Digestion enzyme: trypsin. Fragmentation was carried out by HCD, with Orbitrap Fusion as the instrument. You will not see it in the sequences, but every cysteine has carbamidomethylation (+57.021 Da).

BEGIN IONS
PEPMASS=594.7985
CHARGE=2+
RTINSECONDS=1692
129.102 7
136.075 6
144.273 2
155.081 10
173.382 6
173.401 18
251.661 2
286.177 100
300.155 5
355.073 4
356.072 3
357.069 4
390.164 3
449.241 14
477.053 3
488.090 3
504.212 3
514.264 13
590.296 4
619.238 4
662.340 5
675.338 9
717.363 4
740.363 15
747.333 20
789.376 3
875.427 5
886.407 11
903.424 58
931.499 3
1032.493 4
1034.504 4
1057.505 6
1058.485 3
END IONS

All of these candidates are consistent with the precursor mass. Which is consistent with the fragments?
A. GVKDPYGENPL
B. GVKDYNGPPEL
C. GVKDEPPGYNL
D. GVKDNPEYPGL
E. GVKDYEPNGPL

The answer is D, GVKDNPEYPGL.

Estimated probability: 0.99
Annotated peaks: 286.177 is y3, 903.424 is b8, 740.363 is b7, 449.241 is y4, 514.264 is b5, 886.407 is b8-NH3, 155.081 is int PG, 675.338 is y6, 129.102 is a2, 136.075 is imm Y, 1057.505 is b10, 875.427 is a8, 1032.493 is y9, 789.376 is y7, 504.212 is int NPEY